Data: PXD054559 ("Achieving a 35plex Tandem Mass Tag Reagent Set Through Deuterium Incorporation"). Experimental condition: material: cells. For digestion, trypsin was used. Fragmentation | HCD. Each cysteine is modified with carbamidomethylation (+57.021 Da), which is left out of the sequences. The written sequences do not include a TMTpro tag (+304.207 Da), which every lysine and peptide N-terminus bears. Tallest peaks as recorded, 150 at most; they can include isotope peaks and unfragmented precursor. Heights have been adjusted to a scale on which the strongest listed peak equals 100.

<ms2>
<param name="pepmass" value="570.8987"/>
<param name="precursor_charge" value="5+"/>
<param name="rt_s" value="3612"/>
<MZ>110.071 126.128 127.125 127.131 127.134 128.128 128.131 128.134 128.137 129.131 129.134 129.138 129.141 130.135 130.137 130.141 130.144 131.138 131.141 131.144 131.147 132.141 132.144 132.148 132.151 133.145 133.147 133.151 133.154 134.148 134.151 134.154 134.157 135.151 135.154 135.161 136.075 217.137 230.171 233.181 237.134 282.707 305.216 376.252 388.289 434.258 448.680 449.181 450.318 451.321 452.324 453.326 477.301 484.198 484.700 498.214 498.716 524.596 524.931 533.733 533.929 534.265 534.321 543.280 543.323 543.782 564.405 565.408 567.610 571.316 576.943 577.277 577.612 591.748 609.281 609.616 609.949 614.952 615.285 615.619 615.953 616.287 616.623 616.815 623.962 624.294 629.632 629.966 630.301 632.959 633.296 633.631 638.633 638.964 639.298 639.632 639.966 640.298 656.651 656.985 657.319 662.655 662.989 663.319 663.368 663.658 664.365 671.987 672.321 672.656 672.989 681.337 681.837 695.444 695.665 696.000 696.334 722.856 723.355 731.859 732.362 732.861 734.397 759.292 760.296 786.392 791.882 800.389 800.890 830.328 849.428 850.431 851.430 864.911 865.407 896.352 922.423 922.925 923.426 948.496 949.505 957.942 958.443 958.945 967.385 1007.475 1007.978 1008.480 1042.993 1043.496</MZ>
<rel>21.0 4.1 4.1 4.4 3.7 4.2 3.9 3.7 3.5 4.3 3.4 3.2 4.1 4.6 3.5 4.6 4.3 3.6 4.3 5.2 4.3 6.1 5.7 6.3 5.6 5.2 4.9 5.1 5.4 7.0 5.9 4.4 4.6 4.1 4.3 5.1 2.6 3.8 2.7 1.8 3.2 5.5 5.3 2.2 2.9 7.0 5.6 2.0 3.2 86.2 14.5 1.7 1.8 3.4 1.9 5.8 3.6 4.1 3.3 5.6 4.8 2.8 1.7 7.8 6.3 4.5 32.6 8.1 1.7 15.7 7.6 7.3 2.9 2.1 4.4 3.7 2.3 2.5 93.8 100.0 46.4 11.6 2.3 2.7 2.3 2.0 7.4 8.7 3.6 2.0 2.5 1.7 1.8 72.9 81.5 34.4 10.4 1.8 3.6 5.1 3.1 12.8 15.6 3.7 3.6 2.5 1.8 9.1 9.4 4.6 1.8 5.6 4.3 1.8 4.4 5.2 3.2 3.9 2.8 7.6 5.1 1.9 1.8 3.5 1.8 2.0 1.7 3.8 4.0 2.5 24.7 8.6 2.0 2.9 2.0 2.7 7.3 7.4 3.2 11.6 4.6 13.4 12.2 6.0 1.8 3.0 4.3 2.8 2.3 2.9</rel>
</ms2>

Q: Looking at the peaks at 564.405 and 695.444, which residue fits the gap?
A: Measured gap 131.039 versus residue mass 131.040: a match to methionine (M).

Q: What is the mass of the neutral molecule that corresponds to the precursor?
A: (m/z − 1.00728) × 5 = 2849.457 Da.

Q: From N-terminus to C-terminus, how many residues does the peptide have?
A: Its length is 21 residues.

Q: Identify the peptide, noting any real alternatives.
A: ATGEADVHFETHEDAVAAMLK (0.99)

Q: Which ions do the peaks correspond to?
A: 615.619 = b14 3+ iso1; 615.285 = b14 3+; 451.321 = y1; 639.298 = b15 3+ iso1; 638.964 = b15 3+; 615.953 = b14 3+ iso2; 639.632 = b15 3+ iso2; 564.405 = y2; 849.428 = b6; 110.071 = immonium H; 452.324 = y1 iso1; 957.942 = b15 2+; 958.443 = b15 2+ iso1; 616.287 = b14 3+ iso3; 948.496 = b7; 639.966 = b15 3+ iso3; 672.321 = b16 3+ iso1; 671.987 = b16 3+; 850.431 = b6 iso1; 565.408 = y2 iso1; 543.280 = b8 2+; 731.859 = b11 2+; 576.943 = b13 3+; 922.925 = b14 2+ iso1; 577.277 = b13 3+ iso1; 922.423 = b14 2+; 134.148 = reporter; 132.148 = reporter; 132.141 = reporter; 958.945 = b15 2+ iso2; 134.151 = reporter; 132.144 = reporter; 132.151 = reporter; 681.337 = b10 2+; 282.707 = y2 2+; 133.154 = reporter; 305.216 = cleaved tag; 696.000 = b17 3+ iso1; 131.144 = reporter; 133.145 = reporter; 133.151 = reporter; 732.362 = b11 2+ iso1; 135.161 = reporter; 133.147 = reporter; 533.929 = b12 3+; 949.505 = b7 iso1; 672.656 = b16 3+ iso2; 130.135 = reporter; 134.157 = reporter; 130.141 = reporter; 543.782 = b8 2+ iso1; 127.131 = reporter; 134.154 = reporter; 695.665 = b17 3+; 129.131 = reporter; 135.154 = reporter; 130.144 = reporter; 131.141 = reporter; 131.147 = reporter; 1007.978 = b16 2+ iso1; 681.837 = b10 2+ iso1; 128.128 = reporter; 126.128 = reporter; 129.141 = reporter; 127.125 = reporter; 135.151 = reporter; 800.890 = b12 2+ iso1; 128.131 = reporter; 722.856 = b11-H2O 2+; 800.389 = b12 2+; 128.134 = reporter; 127.134 = reporter; 663.368 = b4; 131.138 = reporter; 128.137 = reporter; 130.137 = reporter; 129.134 = reporter; 923.426 = b14 2+ iso2; 129.138 = reporter; 696.334 = b17 3+ iso2; 237.134 = internal VH; 1007.475 = b16 2+; 864.911 = b13 2+; 1043.496 = b17 2+ iso1; 577.612 = b13 3+ iso2; 1008.480 = b16 2+ iso2; 723.355 = b11-H2O 2+ iso1; 534.265 = b12 3+ iso1; 616.815 = b9 2+; 1042.993 = b17 2+; 376.252 = b1; 851.430 = b6 iso2; 865.407 = b13 2+ iso1; 732.861 = b11 2+ iso2; 477.301 = b2; 734.397 = b5; 672.989 = b16 3+ iso3; 695.444 = y3; 534.321 = b3; 453.326 = y1 iso2

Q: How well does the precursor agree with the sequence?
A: From the calculated m/z, 570.8976, an error of +2.0 ppm follows.

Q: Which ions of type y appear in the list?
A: y1, y2 and y3.

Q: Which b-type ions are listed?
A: b1, b2, b3, b4, b5, b6, b7, b8, b9, b10, b11, b12, b13, b14, b15, b16 and b17.